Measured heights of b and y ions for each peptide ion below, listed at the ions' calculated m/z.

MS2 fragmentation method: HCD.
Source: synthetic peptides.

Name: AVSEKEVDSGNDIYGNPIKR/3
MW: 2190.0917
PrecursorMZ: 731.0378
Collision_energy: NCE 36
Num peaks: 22
171.113 25 b2
175.119 36 y1
257.179 5 y4++
258.145 13 b3
303.214 6 y2
387.187 3 b4
424.243 11 y7++
480.785 6 y8++
513.351 33 y4
515.282 10 b5
627.394 11 y5
644.325 11 b6
684.415 60 y6
743.393 10 b7
774.394 3 y14++
847.478 100 y7
858.420 14 b8
902.963 3 y16++
960.562 17 y8
1075.589 10 y9
1231.544 19 b12
1246.654 3 y11

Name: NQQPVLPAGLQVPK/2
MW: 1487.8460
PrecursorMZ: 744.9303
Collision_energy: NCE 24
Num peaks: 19
147.113 2 y1
243.109 39 b2
244.166 10 y2
343.234 1 y3
371.167 48 b3
405.248 2 y8++
471.293 1 y4
559.850 5 y11++
567.289 4 b5
623.880 8 y12++
641.398 2 y6
680.373 10 b6
712.435 1 y7
809.488 42 y8
922.572 11 y9
1021.640 4 y10
1118.693 100 y11
1245.695 2 b12
1246.752 8 y12

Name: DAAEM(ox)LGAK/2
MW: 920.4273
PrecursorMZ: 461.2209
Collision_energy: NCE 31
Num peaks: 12
147.113 15 y1
187.071 100 b2
218.150 8 y2
258.108 12 b3
275.171 31 y3
368.189 10 y7++
387.151 3 b4
388.255 27 y4
535.291 36 y5
664.333 56 y6
735.371 88 y7
806.408 3 y8

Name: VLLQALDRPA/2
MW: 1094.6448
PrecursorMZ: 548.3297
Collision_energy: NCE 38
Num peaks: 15
187.108 14 y2
213.160 80 b2
286.164 3 y5++
326.244 6 b3
343.209 33 y3
385.711 1 y7++
442.253 1 y8++
458.236 22 y4
525.340 1 b5
571.320 38 y5
642.357 100 y6
770.416 59 y7
883.500 60 y8
909.552 2 b8
996.584 8 y9